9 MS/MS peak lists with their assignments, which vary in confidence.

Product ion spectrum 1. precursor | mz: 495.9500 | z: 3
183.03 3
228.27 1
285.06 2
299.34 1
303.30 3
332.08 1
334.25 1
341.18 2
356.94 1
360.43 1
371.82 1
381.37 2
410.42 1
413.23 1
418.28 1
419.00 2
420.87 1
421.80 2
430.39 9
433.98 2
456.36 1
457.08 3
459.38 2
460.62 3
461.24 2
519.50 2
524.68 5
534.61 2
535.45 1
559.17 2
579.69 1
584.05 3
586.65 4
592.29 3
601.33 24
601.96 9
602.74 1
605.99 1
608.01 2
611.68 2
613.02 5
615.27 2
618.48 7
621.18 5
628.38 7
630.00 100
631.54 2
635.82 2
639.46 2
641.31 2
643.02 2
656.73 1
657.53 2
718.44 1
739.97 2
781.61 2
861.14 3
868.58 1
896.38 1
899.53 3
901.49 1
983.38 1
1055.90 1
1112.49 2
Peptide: (cam)-VKPDKSGVVTDGVK, probability 0.30 / VKPD(cam)KSGVVTDGVK, probability 0.20 / VKPDK(cam)SGVVTDGVK, probability 0.15 / VK(cam)PDKSGVVTDGVK, probability 0.05
Same sequence; the site is what is uncertain.
Fragment matches (best match): 303.30 y(3), 519.50 y(5), 601.33 y(12)^2 or y(6)-NH3, 618.48 y(6), 621.18 b(12)^2

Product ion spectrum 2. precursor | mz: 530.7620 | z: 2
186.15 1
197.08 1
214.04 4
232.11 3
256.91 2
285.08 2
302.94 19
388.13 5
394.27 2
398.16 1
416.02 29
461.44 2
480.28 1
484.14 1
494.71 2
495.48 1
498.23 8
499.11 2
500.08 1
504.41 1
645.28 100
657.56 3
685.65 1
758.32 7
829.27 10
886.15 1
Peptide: (cam)-SSAIPSPC(cam)GK, probability 0.40
Fragment matches: 214.04 b(2)-H2O, 232.11 b(2), 285.08 b(3)-H2O, 302.94 b(3), 388.13 a(4), 416.02 b(4), 645.28 y(6), 758.32 y(7), 829.27 y(8)

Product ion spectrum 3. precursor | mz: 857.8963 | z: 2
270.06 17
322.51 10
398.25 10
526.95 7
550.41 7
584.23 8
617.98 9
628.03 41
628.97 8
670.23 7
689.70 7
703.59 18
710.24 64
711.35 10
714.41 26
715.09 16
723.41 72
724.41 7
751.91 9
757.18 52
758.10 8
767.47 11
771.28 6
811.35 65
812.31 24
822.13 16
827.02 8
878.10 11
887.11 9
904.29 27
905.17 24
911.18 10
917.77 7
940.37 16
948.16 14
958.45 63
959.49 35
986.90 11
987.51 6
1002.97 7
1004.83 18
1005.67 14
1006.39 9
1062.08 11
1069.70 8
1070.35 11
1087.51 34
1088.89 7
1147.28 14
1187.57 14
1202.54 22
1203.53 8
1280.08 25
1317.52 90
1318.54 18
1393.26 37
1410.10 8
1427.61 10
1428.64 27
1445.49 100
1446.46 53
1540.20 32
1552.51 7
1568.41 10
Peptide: (cam)-VLQDDEFTC(cam)DLFR, probability 0.75
Fragment matches: 270.06 b(2), 398.25 b(3), 550.41 y(4), 628.03 b(5), 628.97 b(5) 13C, 710.24 y(5), 711.35 y(5) 13C, 714.41 y(11)-H2O^2, 723.41 y(11)^2, 757.18 b(6), 758.10 b(6) 13C, 811.35 y(6), 812.31 y(6) 13C, 904.29 b(7), 940.37 y(7)-H2O, 958.45 y(7), 959.49 y(7) 13C, 987.51 b(8)-H2O, 1070.35 y(8)-NH3, 1087.51 y(8), 1147.28 b(9)-H2O, 1202.54 y(9), 1203.53 y(9) 13C, 1317.52 y(10), 1318.54 y(10) 13C, 1393.26 b(11), 1445.49 y(11), 1446.46 y(11) 13C

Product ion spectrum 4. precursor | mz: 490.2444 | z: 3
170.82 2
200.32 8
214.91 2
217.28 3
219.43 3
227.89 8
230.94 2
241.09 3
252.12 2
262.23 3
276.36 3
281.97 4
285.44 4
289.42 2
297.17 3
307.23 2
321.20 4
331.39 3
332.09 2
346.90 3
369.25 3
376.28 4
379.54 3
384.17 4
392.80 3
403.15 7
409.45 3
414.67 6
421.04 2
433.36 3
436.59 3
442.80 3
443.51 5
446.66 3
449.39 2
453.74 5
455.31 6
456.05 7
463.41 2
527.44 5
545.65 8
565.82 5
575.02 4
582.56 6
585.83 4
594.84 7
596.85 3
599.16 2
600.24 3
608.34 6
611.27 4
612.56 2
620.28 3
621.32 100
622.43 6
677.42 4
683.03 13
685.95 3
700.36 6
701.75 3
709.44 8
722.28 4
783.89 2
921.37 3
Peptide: AM(ox)DEKRFDEAIK, probability 0.15 / NLSTFAVDGKDC(pam)K, probability 0.15
More than one sequence is compatible with the scan.
Fragment matches (best match): 722.28 y(6)

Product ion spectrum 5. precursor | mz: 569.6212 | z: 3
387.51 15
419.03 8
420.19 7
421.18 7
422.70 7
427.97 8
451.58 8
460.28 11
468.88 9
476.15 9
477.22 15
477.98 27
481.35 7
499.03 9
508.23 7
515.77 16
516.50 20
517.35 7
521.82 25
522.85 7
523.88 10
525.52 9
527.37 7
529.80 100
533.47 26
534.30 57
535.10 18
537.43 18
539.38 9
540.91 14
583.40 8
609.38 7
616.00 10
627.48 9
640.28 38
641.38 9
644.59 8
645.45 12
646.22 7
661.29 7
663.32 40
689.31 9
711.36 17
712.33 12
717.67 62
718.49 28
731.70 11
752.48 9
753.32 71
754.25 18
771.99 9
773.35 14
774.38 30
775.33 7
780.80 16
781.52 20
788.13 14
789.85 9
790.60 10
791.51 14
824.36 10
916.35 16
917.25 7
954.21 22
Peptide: SGKGFYIYQEGSKN(deam)K, probability 0.85
Fragment matches: 477.22 y(4) or b(5), 477.98 y(8)^2, 534.30 y(5), 616.00 y(10)^2 or b(11)^2, 640.28 b(6), 641.38 b(6) 13C, 663.32 y(6), 689.31 y(11)^2, 717.67 y(12)^2, 753.32 b(7), 754.25 b(7) 13C, 780.80 b(14)^2, 916.35 b(8), 917.25 b(8) 13C

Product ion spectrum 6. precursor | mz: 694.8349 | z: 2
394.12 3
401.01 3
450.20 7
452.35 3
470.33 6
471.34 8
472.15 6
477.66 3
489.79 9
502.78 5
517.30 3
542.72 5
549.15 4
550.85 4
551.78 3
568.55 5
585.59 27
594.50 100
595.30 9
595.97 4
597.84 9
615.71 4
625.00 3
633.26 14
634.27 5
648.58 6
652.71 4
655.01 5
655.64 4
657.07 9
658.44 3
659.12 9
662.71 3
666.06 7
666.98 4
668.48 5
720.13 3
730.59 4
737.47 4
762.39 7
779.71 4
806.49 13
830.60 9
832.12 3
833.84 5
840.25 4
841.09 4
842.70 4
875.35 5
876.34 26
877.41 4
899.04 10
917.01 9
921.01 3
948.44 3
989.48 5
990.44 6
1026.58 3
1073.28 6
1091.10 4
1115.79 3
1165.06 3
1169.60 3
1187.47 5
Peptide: SNPTLNEYH(cam)TR, probability 0.70
Fragment matches: 470.33 y(3), 594.50 y(9)^2, 633.26 y(4), 634.27 y(4) 13C, 762.39 y(5), 876.34 y(6), 877.41 y(6) 13C, 989.48 y(7), 1169.60 y(9)-H2O, 1187.47 y(9)

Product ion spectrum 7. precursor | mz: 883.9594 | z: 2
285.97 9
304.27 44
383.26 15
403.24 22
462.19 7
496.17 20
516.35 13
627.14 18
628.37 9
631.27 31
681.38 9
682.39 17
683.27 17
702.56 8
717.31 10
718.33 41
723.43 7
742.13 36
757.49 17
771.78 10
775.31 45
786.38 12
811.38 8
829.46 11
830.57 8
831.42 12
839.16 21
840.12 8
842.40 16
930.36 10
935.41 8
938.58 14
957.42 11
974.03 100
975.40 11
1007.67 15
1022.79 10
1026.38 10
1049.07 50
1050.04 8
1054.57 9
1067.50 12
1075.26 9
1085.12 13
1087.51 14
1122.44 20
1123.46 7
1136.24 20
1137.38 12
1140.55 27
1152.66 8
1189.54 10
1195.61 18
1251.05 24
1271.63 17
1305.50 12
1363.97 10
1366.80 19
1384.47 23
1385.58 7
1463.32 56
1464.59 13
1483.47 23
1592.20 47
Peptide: (cam)-IIVIMDSYGSDLVER, probability 0.75
Fragment matches: 285.97 y(2)-H2O, 304.27 y(2), 383.26 b(3), 403.24 y(3), 496.17 b(4), 516.35 y(4), 627.14 b(5), 631.27 y(5), 718.33 y(6), 742.13 b(6) or y(13)^2, 775.31 y(7), 811.38 b(7)-H2O, 829.46 b(7), 1122.44 y(10)-H2O, 1136.24 b(10), 1137.38 b(10) 13C, 1140.55 y(10), 1271.63 y(11), 1384.47 y(12), 1385.58 y(12) 13C, 1463.32 b(13), 1483.47 y(13)

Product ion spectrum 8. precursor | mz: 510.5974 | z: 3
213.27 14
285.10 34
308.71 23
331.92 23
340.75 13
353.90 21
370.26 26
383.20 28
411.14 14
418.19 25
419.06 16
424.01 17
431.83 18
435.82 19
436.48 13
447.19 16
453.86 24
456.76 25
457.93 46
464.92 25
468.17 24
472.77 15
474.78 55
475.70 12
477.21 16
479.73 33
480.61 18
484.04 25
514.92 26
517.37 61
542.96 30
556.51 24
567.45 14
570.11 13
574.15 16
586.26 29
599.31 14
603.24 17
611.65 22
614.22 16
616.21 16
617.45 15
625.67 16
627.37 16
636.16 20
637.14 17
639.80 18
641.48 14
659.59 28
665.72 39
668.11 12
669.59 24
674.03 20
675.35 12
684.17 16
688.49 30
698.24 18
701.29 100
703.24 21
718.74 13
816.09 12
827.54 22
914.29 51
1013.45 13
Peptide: KAAM(ox)VVSEEDH(cam)LK, probability 0.60 / KAAM(ox)VVSEED(cam)HLK, probability 0.05
Same sequence; the site is what is uncertain.
Fragment matches (best match): 285.10 y(4)^2, 308.71 b(6)^2, 418.19 b(4), 457.93 y(7)^2, 517.37 b(5), 616.21 b(6), 665.72 y(11)^2, 698.24 y(5), 701.29 y(12)^2, 703.24 b(7), 914.29 y(7), 1013.45 y(8)

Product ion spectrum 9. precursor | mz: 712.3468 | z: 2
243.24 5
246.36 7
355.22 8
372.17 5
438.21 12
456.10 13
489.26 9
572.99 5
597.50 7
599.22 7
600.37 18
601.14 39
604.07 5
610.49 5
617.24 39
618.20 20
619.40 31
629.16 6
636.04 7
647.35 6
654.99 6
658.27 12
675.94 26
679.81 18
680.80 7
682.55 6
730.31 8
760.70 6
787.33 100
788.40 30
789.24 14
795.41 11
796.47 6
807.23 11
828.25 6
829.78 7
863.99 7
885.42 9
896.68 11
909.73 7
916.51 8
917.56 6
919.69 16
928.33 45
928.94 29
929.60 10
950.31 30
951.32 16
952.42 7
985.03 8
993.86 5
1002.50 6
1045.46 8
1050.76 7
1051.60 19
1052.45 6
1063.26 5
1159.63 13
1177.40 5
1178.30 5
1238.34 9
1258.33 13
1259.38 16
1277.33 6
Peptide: QGWTYGIQQDVK with an M+1 precursor, probability 0.85
Fragment matches: 246.36 y(2), 355.22 b(3)-NH3, 372.17 b(3), 456.10 b(4)-NH3, 489.26 y(4), 599.22 y(5)-H2O, 600.37 y(5)-NH3, 617.24 y(5), 619.40 y(10)^2, 636.04 b(5), 730.31 y(6), 787.33 y(7), 788.40 y(7) 13C, 916.51 b(8)-H2O, 950.31 y(8), 951.32 y(8) 13C, 1045.46 b(9)-NH3, 1051.60 y(9), 1052.45 y(9) 13C, 1159.63 b(10)-H2O, 1177.40 b(10), 1259.38 b(11)-NH3

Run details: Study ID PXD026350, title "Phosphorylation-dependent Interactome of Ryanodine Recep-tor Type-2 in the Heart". Sample species: Mus musculus. The sample: material: heart ventricle lysate. Proteolysis was carried out with trypsin. MS2 spectra: CID, acquired on LTQ Orbitrap Discovery. Fragment masses are of low resolution, good to about 0.5 m/z.